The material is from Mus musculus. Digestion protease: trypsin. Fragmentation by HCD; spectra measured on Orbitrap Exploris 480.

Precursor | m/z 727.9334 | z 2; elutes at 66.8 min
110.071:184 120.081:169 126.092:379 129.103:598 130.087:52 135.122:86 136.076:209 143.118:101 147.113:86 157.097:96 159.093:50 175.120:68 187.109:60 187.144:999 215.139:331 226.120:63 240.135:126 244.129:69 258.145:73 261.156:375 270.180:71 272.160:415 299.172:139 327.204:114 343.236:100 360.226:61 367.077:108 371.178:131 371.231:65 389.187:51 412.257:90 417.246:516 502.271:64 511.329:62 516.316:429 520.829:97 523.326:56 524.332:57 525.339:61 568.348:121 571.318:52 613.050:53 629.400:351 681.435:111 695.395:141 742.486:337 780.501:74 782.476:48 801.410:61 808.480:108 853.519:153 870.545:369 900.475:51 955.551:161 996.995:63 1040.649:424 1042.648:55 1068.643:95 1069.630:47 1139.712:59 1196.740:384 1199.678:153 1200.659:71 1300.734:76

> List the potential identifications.
* TLGVK[+86.0004]QLIVGVNK	very likely, 90%

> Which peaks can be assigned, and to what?
147.113 is y1, 261.156 is y2, 360.226 is y3, 417.246 is y4, 516.316 is y5, 629.400 is y6, 742.486 is y7, 870.545 is y8, 215.139 is b2, 272.160 is b3, 371.231 is b4, 129.103 is y1-H2O, 130.087 is y1-NH3, 244.129 is y2-NH3, 853.519 is y8-NH3, 187.144 is a2, 343.236 is a4, 157.097 is internal-GV, 270.180 is internal-LGV

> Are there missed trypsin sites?
Zero.